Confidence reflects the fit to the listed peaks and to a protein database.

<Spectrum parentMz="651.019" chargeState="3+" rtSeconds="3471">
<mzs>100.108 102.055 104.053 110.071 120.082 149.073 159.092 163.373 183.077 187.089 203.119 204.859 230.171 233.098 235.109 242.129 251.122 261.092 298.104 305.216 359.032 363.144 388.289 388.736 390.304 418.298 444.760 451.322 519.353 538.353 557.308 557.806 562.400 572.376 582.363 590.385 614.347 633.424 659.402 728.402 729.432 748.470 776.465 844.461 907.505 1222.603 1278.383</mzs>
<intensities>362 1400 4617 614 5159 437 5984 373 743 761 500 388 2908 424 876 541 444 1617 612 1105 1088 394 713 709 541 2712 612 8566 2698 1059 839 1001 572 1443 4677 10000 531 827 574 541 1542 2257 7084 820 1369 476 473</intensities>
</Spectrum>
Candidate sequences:
1. [+304.2071]-LTAWMEADFMK[+304.2071] (confidence 0.99)
Modified residues: a TMTpro tag on the N-terminus and a TMTpro tag on K11 | Chemical formula: C77[13C]14H141N15[15N]4O23S2 | Theoretical neutral mass: 1950.0240 Da | Explained intensity: 77% | Bond coverage: 9 of 10 | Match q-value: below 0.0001 | Species: Mus musculus | Precursor neutral mass: 1950.035 Da | Residues whose order the peaks leave open: E6-A7
Interpreted peaks: imm E (102.055); imm M (104.053); imm F (120.082); imm W (159.092); int ME-CO (233.098); int ME (261.092); tag ion (305.216); a1 (390.304); b1 (418.298); y1 (451.322); b2 (519.353); b3-H2O (572.376); y2 (582.363); b3 (590.385); y3 (729.432); a4 (748.470); b4 (776.465); y4 (844.461); b5 (907.505); b8 (1222.603)

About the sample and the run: Sample organism: Mus musculus. Conditions of this sample: material: medial prefrontal cortex. Proteins were cut into peptides with trypsin. Spectra from Orbitrap Fusion Lumos.